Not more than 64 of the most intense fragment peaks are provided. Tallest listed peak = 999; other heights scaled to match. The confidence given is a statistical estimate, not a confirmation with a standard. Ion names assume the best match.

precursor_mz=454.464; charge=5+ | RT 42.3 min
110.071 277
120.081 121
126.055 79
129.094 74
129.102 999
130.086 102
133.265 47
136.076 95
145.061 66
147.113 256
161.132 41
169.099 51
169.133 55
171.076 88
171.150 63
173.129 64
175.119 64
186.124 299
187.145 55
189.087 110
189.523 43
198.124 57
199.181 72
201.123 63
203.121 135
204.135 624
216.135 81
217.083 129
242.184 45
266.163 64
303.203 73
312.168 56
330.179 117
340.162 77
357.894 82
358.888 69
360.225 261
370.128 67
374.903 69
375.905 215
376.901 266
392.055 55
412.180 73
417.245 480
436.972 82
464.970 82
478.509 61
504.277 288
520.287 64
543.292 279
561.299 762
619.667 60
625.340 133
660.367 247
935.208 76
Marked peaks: 110.071 = Imm-H, 129.102 = y1-H2O, 130.086 = y1-NH3, 145.061 = GS internal, 147.113 = y1, 173.129 = SL-CO internal, 186.124 = y2-H2O, 198.124 = b2-H2O, 201.123 = SL internal, 204.135 = y2, 216.135 = b2, 266.163 = HK internal, 303.203 = y3, 360.225 = y4, 417.245 = y5, 504.277 = y6, 543.292 = y7-H2O, 561.299 = y7, 660.367 = y8
Sequence: KSKGQSSLALHKVIMVGSGGVGK (prob. 90%)
Mods: none | Chemical formula: C98H174N30O29S | Monoisotopic mass: 2267.2784 Da | Protein match: Ras-related protein Ral-B (RALB, P11234) | Position in protein: 5-27 | Protein's organism: Homo sapiens

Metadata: Sample organism: Homo sapiens. Fragmented by HCD.